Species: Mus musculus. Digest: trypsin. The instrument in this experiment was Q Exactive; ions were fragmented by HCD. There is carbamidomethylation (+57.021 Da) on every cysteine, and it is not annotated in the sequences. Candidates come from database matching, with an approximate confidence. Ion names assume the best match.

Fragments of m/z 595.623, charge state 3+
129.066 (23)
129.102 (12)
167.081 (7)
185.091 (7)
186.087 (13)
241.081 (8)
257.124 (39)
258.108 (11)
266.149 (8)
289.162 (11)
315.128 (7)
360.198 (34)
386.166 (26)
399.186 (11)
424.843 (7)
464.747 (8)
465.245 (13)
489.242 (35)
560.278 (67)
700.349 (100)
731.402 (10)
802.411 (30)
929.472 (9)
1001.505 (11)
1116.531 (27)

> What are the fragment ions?
ion	m/z
y3 +GGR	289.162
y4 +A	360.198
y5 +E	489.242
y6 +A	560.278
y7 +K[+114.0429]	802.411
y9 +AQ	1001.505
y10 +D	1116.531
y13^2 +PSV	700.349
b2 +AG	129.066
b3 +Q	257.124
b4 +E	386.166
int. PS-18	167.081
int. PS	185.091
int. GQ	186.087
int. QE	258.108
int. GQE	315.128
int. PSVD	399.186

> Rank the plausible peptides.
AGQEPSVDAQK[+114.0429]AEAGGR [99%]

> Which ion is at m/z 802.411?
m/z 802.411 represents y7, namely the last 7 residues (KAEAGGR), charge 1+.

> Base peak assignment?
It is y13^2 at m/z 700.349: the last 13 residues (PSVDAQKAEAGGR), charge 2+.

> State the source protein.
WD repeat- and FYVE domain-containing protein 4 (Wdfy4, E9Q2M9), residues 790 to 806.

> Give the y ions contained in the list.
y3, y4, y5, y6, y7, y9, y10 and y13.